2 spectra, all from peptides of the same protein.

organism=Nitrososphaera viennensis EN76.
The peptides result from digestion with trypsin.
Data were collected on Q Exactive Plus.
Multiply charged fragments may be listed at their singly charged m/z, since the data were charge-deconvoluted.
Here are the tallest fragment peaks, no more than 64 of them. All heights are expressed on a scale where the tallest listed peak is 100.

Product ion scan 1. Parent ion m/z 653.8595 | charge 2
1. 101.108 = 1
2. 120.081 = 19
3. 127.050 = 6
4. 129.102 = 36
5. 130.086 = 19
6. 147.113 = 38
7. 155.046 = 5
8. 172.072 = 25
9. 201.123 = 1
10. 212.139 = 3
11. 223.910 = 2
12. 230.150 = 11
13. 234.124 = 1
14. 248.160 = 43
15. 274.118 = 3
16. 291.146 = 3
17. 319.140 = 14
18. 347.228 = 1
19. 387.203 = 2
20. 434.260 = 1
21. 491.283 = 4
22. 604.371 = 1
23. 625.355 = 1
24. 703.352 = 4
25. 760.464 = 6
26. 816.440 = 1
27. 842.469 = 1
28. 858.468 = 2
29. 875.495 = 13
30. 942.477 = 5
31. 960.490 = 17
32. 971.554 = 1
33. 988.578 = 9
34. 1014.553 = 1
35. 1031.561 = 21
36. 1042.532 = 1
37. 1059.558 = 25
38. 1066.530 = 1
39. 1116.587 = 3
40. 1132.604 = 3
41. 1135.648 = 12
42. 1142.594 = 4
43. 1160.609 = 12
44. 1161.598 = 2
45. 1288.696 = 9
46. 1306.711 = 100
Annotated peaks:
  101.108 immonium K
  120.081 immonium F
  129.102 y1-H2O
  130.086 y1-NH3
  147.113 y1
  155.046 b2-NH3
  172.072 b2
  201.123 int(VT)
  230.150 y2-H2O
  248.160 y2
  291.146 a3
  319.140 b3
  347.228 y3
  434.260 y4
  491.283 y5
  604.371 y6
  703.352 b6
  760.464 y7
  816.440 b7
  858.468 y8-NH3
  875.495 y8
  942.477 b9-H2O
  960.490 b9
  971.554 y9-NH3
  988.578 y9
  1031.561 a10
  1042.532 b10-NH3
  1059.558 b10
  1132.604 a11
  1135.648 y10
  1142.594 b11-H2O
  1160.609 b11
  1306.711 p
Best match: GNFIDRLGSVTK
Confidence in the match: secure, 99%

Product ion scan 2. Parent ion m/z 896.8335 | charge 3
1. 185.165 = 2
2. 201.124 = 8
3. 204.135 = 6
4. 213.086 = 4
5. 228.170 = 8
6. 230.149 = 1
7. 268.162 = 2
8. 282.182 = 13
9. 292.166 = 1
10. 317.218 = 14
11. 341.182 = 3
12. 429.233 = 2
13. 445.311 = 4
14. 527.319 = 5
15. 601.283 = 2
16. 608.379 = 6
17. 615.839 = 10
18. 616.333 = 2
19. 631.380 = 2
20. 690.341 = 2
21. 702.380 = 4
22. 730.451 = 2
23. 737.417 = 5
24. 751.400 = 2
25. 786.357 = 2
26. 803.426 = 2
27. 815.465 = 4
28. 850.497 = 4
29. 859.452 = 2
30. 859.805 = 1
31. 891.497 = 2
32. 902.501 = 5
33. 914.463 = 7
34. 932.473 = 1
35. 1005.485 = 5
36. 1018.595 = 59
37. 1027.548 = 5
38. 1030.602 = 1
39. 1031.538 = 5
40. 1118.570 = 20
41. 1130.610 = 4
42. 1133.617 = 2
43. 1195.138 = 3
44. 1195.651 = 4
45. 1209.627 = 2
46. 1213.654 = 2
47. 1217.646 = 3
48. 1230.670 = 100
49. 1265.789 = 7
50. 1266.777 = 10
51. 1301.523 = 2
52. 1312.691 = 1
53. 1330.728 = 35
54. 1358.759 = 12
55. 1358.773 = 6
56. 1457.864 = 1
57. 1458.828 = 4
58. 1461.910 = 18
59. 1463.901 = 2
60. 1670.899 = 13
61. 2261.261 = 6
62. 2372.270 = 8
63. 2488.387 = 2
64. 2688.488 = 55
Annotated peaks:
  201.124 b2
  204.135 y2
  213.086 int(PD)
  228.170 int(VK)
  282.182 b3-H2O
  292.166 int(YK)
  317.218 y3
  341.182 int(KPD)
  429.233 b4
  445.311 y4
  601.283 b6
  608.379 y5
  615.839 y11++
  616.333 b11++
  702.380 int(PALEYK)
  737.417 y6
  850.497 y7
  1005.485 b9
  1018.595 y9
  1118.570 b10
  1133.617 y10
  1195.138 y21++
  1213.654 b11-H2O
  1230.670 y11
  1312.691 b12-H2O
  1330.728 b12
  1358.773 y12
  1458.828 b13
  1670.899 b15
  2372.270 b21
  2488.387 y22
  2688.488 p
Best match: LSVEGDKFELLVKPDPALEYKLGK
Confidence in the match: secure, 99%

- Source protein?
  Putative ribosome maturation protein SDO1 (NVIE_000230, A0A060HKU3).

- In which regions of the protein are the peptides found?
  LSVEGDKFELLVKPDPALEYKLGK (11-34), GNFIDRLGSVTK (210-221).

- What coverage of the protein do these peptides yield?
  36 of 229 residues, which is 16%.